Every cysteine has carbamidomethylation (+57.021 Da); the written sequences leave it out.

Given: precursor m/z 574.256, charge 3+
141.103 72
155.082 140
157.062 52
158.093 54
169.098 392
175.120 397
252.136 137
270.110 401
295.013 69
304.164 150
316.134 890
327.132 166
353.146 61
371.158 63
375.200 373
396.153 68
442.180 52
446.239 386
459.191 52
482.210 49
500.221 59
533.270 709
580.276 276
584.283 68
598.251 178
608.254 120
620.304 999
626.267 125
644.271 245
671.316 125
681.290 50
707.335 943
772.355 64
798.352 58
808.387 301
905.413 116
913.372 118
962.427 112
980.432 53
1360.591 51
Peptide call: PAM(ox)PSSGPGDTSSSAAER
Posterior probability: 0.99
Formula: C67H109N21O30S
Intensity explained: 87%
Bond coverage: 14 of 17
Protein's organism: Homo sapiens
Peak annotations:
a2 141.103
int(GP) 155.082
y1-17 158.093
b2 169.098
y1 175.120
b3-64 252.136
int(PGD) 270.110
y2 304.164
b3 316.134
int(GPGD) 327.132
int(PGDT) 371.158
y3 375.200
y4 446.239
b5-18 482.210
b5 500.221
y5 533.270
b7-64 580.276
y6 620.304
b7-18 626.267
b7 644.271
y7 707.335
b9 798.352
y8 808.387
b10 913.372
y10-18 962.427
y10 980.432

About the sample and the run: Sample from Homo sapiens. Digestion was done with trypsin. The data were collected using HCD fragmentation.